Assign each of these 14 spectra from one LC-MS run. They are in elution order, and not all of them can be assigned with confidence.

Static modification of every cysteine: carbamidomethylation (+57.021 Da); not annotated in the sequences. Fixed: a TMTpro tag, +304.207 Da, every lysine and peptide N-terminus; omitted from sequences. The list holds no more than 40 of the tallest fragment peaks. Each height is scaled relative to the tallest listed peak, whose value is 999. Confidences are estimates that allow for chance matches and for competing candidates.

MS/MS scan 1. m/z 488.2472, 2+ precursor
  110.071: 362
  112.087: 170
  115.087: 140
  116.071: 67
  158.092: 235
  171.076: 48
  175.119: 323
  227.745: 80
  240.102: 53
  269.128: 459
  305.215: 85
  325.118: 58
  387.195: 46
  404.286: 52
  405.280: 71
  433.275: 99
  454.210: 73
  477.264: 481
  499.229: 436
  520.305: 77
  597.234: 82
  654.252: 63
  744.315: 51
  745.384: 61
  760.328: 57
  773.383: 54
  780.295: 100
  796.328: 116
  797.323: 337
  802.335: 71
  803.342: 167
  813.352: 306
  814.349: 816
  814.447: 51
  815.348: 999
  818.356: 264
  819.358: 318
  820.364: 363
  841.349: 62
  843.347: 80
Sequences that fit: unidentified

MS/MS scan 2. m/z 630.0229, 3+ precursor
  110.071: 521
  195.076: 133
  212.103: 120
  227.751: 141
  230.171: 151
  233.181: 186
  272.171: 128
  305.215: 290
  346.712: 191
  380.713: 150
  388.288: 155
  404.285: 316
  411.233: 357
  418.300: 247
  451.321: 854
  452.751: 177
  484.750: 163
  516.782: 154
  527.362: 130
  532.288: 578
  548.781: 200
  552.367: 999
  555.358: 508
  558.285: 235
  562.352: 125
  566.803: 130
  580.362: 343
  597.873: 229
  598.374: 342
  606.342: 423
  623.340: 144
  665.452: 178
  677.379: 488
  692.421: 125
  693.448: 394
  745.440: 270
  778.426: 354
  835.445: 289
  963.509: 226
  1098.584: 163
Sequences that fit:
- IHHEM[+15.9949]QVLEK, probability 99%
Modified residues: oxidation on M5; Chemical formula: C71[13C]14H140N18[15N]4O23S; Monoisotopic mass: 1887.0533 Da; Bond coverage: 9 of 9; Protein: Mediator of RNA polymerase II transcription subunit 4 (MED4, Q9NPJ6)
Fragment matches: 110.071: H immonium; 305.215: cleaved tag; 346.712: b3++; 411.233: b4++; 418.300: b1+; 451.321: y1+; 484.750: b5++; 527.362: a2+; 548.781: b6++; 555.358: b2+; 562.352: y2-H2O+; 580.362: y2+; 692.421: b3+; 693.448: y3+

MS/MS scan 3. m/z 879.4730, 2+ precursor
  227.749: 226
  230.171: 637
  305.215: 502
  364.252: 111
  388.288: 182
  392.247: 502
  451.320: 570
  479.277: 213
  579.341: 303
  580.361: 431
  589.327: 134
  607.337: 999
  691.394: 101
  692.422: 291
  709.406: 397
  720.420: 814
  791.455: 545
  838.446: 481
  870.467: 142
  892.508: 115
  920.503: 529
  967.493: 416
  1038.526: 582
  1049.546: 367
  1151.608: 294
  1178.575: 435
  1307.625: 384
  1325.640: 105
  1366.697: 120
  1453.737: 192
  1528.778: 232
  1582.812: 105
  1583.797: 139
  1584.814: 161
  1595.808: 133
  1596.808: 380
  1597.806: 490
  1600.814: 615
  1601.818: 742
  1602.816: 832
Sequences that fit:
- SSQMQSEPQK, probability 55%
Fragment matches: 305.215: cleaved tag; 364.252: a1+; 392.247: b1+; 451.320: y1+; 479.277: b2+; 579.341: a3+; 589.327: b3-H2O+; 607.337: b3+; 870.467: precursor-H2O++; 892.508: y5+; 1151.608: y7+; 1307.625: b9+; 1366.697: y9+

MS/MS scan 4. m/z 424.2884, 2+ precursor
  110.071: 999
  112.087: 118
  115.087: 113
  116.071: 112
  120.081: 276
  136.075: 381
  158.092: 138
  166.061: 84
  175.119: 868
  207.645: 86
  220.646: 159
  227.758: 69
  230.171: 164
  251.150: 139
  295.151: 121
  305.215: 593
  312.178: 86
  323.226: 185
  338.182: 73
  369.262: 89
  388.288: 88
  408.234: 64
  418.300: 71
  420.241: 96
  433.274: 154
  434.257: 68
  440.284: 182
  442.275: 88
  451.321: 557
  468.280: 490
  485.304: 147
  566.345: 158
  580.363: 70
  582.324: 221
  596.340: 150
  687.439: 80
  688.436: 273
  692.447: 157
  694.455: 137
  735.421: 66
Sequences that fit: no peptide assigned

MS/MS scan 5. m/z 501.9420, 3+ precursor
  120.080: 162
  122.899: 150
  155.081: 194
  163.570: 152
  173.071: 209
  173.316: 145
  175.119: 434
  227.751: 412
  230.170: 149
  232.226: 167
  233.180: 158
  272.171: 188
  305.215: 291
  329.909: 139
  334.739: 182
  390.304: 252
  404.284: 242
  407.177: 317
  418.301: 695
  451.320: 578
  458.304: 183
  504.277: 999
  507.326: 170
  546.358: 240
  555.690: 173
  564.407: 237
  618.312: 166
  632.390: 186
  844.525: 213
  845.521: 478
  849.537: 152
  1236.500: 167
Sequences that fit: not identified

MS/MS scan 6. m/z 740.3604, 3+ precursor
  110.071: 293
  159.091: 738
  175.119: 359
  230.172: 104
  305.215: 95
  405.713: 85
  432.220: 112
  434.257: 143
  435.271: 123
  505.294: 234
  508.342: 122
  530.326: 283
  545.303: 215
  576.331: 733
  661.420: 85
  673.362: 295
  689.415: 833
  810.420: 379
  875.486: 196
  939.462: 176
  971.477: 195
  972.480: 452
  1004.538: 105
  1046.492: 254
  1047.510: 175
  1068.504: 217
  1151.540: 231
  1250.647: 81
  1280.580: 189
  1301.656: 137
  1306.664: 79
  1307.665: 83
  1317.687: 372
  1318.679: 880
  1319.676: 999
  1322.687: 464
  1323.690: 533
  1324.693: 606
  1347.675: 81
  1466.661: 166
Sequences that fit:
- EAALWEM[+15.9949]EEHQLQER, probability 99%
Modified residues: oxidation on M7; Chemical formula: C89[13C]7H148N24[15N]2O32S; Monoisotopic mass: 2218.0649 Da; Bond coverage: 13 of 14; Protein: Serine/threonine-protein kinase 10 (STK10, O94804)
Fragment matches: 110.071: H immonium; 159.091: W immonium; 175.119: y1+; 305.215: cleaved tag; 405.713: y6++; 432.220: y3+; 434.257: b1+; 505.294: b2+; 545.303: y4+; 576.331: b3+; 661.420: a4+; 673.362: y5+; 689.415: b4+; 810.420: y6+; 875.486: b5+; 939.462: y7+; 1004.538: b6+; 1068.504: y8+; 1151.540: y9-CH4SO+; 1280.580: y10-CH4SO+; 1466.661: y11-CH4SO+

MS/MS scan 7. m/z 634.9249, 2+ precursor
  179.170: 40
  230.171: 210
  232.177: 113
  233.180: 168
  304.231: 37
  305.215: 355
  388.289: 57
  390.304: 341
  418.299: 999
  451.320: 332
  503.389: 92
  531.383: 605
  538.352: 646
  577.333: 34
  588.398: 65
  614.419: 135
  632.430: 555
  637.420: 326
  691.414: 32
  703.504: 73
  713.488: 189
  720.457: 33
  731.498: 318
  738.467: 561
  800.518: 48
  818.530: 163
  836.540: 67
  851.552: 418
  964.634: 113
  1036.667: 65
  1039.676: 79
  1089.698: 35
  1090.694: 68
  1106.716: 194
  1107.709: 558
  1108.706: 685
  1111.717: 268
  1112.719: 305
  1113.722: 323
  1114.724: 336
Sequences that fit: not identified

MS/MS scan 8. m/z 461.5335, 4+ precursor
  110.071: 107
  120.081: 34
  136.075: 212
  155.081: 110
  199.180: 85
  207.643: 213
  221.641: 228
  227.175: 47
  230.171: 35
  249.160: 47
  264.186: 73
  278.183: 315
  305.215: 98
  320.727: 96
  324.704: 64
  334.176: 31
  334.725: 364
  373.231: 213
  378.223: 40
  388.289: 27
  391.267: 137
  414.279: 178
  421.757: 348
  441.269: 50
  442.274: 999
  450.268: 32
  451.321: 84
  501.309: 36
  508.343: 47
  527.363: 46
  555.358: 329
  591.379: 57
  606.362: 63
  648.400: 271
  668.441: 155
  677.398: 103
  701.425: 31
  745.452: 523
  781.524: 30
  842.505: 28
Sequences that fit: no reliable match

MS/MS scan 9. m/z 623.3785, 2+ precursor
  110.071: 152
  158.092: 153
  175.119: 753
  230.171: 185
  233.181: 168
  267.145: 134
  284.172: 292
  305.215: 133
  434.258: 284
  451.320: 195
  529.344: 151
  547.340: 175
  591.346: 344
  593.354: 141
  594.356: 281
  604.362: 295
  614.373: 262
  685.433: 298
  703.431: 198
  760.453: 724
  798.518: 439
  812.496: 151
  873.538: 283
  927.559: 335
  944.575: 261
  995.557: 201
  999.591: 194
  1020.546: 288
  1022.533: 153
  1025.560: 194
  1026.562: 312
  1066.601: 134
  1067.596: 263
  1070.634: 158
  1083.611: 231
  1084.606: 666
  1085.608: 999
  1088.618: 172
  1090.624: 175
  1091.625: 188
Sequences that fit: not identified

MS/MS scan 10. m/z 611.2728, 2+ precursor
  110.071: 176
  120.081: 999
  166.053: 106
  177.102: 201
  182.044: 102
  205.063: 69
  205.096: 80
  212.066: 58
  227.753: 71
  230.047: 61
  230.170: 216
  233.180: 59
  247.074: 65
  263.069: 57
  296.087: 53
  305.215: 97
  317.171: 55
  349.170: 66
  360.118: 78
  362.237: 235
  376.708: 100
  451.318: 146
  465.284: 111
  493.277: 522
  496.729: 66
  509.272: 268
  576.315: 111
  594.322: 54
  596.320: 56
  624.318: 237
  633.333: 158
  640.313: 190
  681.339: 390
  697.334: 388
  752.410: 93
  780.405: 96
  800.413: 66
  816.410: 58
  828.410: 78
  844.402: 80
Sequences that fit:
- GM[+15.9949]MGFNNM, probability 50%
- GMM[+15.9949]GFNNM, probability 25%
- GMMGFNNM[+15.9949], probability 25%
The peaks do not settle the modification site.
Protein: Signal recognition particle subunit SRP54 (SRP54, P61011)
Fragment matches, taking the likeliest candidate: 120.081: F immonium; 247.074: y2-NH3+; 305.215: cleaved tag; 362.237: b1+; 509.272: b2+; 576.315: b3-CH4SO+; 633.333: b4-CH4SO+; 640.313: b3+; 697.334: b4+; 780.405: b5-CH4SO+; 816.410: a5+; 844.402: b5+

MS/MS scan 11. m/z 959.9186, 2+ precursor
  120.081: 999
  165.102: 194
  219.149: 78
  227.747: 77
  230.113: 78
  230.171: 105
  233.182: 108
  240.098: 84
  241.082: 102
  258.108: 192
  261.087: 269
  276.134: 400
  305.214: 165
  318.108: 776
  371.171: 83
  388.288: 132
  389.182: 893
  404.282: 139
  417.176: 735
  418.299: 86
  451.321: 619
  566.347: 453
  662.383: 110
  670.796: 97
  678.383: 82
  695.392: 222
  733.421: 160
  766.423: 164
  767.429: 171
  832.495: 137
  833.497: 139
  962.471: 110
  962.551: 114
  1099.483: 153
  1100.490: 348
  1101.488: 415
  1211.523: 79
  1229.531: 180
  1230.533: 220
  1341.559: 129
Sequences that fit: unassigned

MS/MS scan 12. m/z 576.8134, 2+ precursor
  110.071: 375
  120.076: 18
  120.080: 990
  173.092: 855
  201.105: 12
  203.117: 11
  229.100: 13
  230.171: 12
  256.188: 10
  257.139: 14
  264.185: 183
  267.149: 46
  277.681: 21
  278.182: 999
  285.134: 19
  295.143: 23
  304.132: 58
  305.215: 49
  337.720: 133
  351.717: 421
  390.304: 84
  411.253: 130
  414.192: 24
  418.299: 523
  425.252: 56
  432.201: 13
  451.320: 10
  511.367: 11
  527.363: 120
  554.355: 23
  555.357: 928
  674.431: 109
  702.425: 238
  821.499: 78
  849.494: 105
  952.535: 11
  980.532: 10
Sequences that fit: none found

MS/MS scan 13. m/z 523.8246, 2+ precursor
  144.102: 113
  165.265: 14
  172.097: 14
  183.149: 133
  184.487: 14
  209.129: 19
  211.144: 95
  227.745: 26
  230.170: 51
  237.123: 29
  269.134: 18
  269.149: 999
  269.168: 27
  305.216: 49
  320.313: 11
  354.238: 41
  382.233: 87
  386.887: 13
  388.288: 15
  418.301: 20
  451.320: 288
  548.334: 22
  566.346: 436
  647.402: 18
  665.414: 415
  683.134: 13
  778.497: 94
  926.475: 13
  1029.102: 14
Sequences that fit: no peptide assigned

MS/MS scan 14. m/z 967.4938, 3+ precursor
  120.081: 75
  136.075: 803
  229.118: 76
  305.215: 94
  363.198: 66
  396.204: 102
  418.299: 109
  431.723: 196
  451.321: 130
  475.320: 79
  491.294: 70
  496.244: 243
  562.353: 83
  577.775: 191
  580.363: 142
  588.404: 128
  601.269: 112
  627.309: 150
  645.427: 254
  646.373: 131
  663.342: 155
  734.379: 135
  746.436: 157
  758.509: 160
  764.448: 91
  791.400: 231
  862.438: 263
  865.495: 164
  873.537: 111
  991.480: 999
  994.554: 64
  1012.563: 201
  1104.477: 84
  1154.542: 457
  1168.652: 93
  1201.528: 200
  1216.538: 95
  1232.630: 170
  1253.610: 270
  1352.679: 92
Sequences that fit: no confident match
Seems to contain ions of: LGLGIDEDDPTADDTSAAVTEEM[+15.9949]PPLEGDDDTSR (4+, m/z 967.70): 363.198: y3+; 475.320: b2+; 588.404: b3+; 645.427: b4+; 758.509: b5+; 873.537: b6+; 1104.477: y10+; 1201.528: y11+; 1232.630: b9+

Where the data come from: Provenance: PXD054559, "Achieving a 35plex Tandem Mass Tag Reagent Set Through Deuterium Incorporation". Source species: Homo sapiens. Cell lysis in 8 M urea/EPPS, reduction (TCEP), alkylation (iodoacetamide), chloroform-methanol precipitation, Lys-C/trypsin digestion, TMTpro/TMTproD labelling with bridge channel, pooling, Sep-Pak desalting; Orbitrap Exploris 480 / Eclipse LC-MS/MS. The enzyme used for digestion was trypsin. The experiment used HCD for fragmentation.